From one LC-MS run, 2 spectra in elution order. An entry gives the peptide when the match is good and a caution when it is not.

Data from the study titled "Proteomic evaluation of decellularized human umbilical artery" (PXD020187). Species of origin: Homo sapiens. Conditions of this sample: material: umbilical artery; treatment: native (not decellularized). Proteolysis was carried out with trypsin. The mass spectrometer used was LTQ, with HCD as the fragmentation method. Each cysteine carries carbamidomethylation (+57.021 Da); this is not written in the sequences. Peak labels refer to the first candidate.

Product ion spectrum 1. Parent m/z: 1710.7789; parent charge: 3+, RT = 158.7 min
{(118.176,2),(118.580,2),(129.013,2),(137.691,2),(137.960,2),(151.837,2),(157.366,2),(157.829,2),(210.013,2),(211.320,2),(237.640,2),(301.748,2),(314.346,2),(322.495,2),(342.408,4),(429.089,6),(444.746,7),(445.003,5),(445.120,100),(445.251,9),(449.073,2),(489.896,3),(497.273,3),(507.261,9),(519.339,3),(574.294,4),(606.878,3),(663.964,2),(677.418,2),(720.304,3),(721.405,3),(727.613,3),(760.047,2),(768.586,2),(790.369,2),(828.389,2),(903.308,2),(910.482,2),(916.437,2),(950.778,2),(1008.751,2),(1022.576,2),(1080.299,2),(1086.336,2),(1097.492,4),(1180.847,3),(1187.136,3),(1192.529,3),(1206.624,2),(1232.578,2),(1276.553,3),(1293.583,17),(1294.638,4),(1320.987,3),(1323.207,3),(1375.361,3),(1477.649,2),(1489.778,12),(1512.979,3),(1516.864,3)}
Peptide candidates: unidentified

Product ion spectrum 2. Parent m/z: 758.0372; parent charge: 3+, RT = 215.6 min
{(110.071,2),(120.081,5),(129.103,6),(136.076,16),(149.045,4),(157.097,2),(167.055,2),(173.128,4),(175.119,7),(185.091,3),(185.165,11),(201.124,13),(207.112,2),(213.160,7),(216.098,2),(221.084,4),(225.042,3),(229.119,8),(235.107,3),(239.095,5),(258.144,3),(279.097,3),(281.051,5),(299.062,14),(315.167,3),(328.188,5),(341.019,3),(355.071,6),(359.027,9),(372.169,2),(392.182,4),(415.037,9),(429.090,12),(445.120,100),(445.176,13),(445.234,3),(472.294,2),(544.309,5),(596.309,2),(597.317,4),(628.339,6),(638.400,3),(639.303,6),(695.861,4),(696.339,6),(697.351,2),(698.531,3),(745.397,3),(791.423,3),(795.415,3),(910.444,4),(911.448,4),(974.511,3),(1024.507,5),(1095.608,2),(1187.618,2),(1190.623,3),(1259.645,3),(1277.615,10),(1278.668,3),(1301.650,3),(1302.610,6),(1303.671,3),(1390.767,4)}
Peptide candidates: unidentified